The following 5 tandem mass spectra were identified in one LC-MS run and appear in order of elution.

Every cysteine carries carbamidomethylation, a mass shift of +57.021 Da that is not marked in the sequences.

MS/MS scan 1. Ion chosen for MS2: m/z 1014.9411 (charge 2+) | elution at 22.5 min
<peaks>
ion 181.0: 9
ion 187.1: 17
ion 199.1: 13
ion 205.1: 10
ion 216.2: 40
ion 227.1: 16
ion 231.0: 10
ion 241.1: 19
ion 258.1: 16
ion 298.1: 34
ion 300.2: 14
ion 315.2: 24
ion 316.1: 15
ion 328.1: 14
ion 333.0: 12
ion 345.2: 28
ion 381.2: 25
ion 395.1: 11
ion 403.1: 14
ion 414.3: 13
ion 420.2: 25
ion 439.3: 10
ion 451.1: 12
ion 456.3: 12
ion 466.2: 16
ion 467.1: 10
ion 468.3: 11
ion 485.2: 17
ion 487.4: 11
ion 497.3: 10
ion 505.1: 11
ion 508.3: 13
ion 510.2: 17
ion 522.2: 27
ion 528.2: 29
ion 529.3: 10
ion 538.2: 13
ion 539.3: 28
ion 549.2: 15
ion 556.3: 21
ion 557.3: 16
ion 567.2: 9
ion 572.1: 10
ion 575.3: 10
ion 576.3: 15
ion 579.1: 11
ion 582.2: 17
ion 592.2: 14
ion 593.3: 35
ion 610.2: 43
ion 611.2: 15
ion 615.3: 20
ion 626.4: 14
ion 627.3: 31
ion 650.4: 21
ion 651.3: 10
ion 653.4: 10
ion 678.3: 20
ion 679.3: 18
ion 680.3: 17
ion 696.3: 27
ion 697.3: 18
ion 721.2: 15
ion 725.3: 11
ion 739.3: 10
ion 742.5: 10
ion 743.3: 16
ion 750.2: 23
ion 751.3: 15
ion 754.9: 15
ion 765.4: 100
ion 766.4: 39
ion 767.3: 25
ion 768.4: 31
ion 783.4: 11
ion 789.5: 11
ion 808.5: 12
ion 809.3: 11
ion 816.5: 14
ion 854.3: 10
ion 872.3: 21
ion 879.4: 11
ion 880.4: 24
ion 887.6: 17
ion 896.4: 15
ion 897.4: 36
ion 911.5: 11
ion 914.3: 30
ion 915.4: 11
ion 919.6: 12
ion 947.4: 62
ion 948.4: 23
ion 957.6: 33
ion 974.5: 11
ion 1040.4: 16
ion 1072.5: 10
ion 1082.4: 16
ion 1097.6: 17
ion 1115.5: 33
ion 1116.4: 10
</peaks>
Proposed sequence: AAANNNASAEPAPEATESQEG, probability 99%
Theoretical neutral mass: 2027.8668 Da; Share of listed intensity explained: 34%
Peak labels: 187.1 = y2-H2O, 205.1 = y2, 300.2 = a4, 328.1 = b4, 403.1 = y4-NH3, 420.2 = y4, 528.2 = a6, 538.2 = b6-H2O, 539.3 = b6-NH3, 549.2 = y5, 556.3 = b6, 610.2 = b7-NH3, 611.2 = b7-NH3 13C, 627.3 = b7, 650.4 = y6, 651.3 = y6 13C, 696.3 = b8-H2O, 721.2 = y7, 768.4 = b9-NH3, 896.4 = b10-H2O, 897.4 = b10-NH3, 914.3 = b10, 915.4 = b10 13C, 947.4 = y9, 948.4 = y9 13C, 1082.4 = b12, 1115.5 = y11, 1116.4 = y11 13C

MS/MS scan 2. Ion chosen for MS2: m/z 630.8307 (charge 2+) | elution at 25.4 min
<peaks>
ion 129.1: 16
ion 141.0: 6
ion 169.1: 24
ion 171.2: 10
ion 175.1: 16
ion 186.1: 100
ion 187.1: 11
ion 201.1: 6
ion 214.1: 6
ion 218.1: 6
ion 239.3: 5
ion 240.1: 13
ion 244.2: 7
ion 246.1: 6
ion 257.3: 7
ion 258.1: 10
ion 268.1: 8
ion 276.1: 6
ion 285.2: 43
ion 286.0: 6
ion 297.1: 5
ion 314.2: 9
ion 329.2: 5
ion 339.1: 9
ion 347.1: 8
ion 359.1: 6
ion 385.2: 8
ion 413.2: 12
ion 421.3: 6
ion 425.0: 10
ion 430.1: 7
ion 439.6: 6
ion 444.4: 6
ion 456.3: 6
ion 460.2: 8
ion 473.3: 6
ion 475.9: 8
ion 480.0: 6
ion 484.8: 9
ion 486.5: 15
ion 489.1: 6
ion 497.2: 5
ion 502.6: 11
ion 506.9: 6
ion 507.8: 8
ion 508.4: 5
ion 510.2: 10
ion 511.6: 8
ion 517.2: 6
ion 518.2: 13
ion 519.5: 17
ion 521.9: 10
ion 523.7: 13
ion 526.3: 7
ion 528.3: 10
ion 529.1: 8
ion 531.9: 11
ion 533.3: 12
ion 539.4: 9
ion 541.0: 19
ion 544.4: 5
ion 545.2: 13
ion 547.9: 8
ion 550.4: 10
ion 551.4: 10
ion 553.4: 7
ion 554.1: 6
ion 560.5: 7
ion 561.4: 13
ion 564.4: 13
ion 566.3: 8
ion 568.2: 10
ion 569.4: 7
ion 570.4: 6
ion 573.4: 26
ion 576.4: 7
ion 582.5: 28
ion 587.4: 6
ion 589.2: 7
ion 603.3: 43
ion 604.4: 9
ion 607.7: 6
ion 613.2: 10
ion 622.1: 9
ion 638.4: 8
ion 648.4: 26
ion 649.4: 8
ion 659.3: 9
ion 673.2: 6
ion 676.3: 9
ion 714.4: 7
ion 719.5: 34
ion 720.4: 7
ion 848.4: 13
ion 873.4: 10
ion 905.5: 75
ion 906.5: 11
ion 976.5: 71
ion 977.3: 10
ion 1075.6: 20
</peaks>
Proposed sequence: GQVAGEAATTISR, probability 99%
Theoretical neutral mass: 1259.6470 Da; Share of listed intensity explained: 42%
Peak labels: 169.1 = b2-NH3, 175.1 = y1, 186.1 = b2, 244.2 = y2-H2O, 257.3 = a3, 268.1 = b3-NH3, 285.2 = b3, 339.1 = b4-NH3, 385.2 = a5, 413.2 = b5, 613.2 = b7, 622.1 = precursor-H2O²⁺, 648.4 = y6, 649.4 = y6 13C, 719.5 = y7, 720.4 = y7 13C, 848.4 = y8, 905.5 = y9, 906.5 = y9 13C, 976.5 = y10, 977.3 = y10 13C, 1075.6 = y11

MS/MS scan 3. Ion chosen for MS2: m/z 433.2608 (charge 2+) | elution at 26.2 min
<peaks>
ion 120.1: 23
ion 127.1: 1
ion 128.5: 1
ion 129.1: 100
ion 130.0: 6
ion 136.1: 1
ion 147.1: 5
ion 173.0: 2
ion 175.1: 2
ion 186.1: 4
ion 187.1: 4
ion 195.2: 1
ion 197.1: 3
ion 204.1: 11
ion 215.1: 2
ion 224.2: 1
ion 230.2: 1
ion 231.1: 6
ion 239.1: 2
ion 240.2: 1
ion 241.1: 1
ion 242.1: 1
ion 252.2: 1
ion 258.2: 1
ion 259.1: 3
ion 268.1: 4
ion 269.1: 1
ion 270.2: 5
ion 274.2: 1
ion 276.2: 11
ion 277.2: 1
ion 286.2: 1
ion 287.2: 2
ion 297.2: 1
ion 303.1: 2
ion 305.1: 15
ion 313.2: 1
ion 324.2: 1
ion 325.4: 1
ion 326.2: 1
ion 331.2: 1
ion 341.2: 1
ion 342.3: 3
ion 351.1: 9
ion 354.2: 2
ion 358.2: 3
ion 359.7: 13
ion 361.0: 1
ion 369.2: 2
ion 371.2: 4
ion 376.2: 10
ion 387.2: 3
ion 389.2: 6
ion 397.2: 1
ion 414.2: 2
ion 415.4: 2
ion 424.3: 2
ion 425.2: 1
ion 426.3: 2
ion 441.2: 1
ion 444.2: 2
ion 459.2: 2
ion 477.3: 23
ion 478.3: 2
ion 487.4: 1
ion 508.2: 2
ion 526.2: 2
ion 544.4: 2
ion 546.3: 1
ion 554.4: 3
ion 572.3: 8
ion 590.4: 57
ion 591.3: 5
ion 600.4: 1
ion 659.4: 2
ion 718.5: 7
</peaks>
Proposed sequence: FKLTATGK, probability 95%
Theoretical neutral mass: 864.5069 Da; Share of listed intensity explained: 69%
Peak labels: 129.1 = y1-H2O, 147.1 = y1, 186.1 = y2-H2O, 187.1 = y2-NH3, 204.1 = y2, 239.1 = y5²⁺, 259.1 = b2-NH3, 276.2 = b2, 305.1 = y3, 358.2 = y4-H2O, 359.7 = y7²⁺, 371.2 = b3-H2O, 376.2 = y4, 389.2 = b3, 459.2 = y5-H2O, 477.3 = y5, 478.3 = y5 13C, 572.3 = y6-H2O, 590.4 = y6, 591.3 = y6 13C, 718.5 = y7

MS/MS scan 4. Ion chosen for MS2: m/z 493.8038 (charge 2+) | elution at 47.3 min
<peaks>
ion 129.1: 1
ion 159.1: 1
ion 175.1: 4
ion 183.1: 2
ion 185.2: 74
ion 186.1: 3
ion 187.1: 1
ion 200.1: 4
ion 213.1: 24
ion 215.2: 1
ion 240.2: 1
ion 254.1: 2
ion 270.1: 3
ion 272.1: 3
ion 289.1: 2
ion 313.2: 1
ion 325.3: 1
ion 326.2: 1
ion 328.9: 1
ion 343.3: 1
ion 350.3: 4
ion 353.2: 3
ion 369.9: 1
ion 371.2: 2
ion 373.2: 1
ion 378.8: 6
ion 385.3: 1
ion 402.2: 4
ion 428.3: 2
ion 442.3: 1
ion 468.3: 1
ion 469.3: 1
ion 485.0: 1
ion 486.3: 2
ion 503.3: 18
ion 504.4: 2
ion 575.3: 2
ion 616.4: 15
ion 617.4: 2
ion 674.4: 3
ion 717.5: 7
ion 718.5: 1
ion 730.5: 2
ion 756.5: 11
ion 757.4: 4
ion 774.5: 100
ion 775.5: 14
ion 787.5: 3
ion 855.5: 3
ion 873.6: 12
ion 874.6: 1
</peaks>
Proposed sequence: IVGTLTLNR, probability 99%
Theoretical neutral mass: 985.5920 Da; Share of listed intensity explained: 86%
Peak labels: 175.1 = y1, 185.2 = a2, 213.1 = b2, 270.1 = b3, 272.1 = y2-NH3, 289.1 = y2, 353.2 = b4-H2O, 378.8 = y7-H2O²⁺, 402.2 = y3, 428.3 = y8-H2O²⁺, 503.3 = y4, 504.4 = y4 13C, 616.4 = y5, 617.4 = y5 13C, 717.5 = y6, 718.5 = y6 13C, 756.5 = y7-H2O, 774.5 = y7, 775.5 = y7 13C, 855.5 = y8-H2O, 873.6 = y8, 874.6 = y8 13C

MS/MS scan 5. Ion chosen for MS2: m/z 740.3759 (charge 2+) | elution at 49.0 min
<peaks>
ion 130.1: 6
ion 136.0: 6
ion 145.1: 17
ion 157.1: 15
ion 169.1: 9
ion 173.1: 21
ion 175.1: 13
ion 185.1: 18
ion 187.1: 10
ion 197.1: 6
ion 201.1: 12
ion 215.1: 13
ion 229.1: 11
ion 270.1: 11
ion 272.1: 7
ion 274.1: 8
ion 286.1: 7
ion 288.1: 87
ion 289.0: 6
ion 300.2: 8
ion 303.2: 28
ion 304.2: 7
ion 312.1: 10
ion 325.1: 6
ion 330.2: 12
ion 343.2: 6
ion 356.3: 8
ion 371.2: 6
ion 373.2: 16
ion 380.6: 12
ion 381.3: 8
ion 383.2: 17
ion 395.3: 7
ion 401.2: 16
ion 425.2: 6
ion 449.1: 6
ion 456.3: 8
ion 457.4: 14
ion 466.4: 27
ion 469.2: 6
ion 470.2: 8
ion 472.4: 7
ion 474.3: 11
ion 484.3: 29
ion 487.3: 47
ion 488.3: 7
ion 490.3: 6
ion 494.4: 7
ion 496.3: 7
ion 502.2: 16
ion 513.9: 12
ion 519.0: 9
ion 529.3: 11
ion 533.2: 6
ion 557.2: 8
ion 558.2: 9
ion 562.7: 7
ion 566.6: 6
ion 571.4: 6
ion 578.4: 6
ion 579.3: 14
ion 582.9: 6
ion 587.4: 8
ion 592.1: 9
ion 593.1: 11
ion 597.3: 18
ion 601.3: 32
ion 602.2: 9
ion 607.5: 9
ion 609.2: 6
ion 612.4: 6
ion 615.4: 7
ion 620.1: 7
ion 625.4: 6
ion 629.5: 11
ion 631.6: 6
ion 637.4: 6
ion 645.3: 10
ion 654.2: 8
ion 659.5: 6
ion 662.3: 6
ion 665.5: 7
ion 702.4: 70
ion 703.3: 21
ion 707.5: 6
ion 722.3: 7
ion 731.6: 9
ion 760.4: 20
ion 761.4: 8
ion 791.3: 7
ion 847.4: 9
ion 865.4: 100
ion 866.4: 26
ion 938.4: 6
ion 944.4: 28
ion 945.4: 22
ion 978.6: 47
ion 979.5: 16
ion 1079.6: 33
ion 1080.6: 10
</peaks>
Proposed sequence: TADLTLYTNPQSR, probability 99%
Theoretical neutral mass: 1478.7365 Da; Share of listed intensity explained: 56%
Peak labels: 136.0 = immonium Y, 145.1 = a2, 157.1 = y1-H2O, 173.1 = b2, 175.1 = y1, 270.1 = b3-H2O, 288.1 = b3, 373.2 = a4, 383.2 = b4-H2O, 401.2 = b4, 469.2 = y4-H2O, 470.2 = y4-NH3, 474.3 = a5, 484.3 = b5-H2O, 487.3 = y4, 488.3 = y4 13C, 502.2 = b5, 587.4 = a6, 597.3 = b6-H2O or y10²⁺, 601.3 = y5, 602.2 = y5 13C, 615.4 = b6, 702.4 = y6, 703.3 = y6 13C, 731.6 = precursor-H2O²⁺, 760.4 = b7-H2O, 761.4 = b7-H2O 13C, 847.4 = y7-H2O, 865.4 = y7, 866.4 = y7 13C, 978.6 = y8, 979.5 = y8 13C, 1079.6 = y9, 1080.6 = y9 13C

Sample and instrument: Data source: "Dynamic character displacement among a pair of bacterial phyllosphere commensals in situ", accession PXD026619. The study covers Rhizobium sp. Leaf68 and Sphingomonas sp. Leaf257. Enzyme used for proteolysis: trypsin. Data were collected with HCD fragmentation on Orbitrap Fusion. Fragment masses are of low resolution, good to about 0.5 m/z.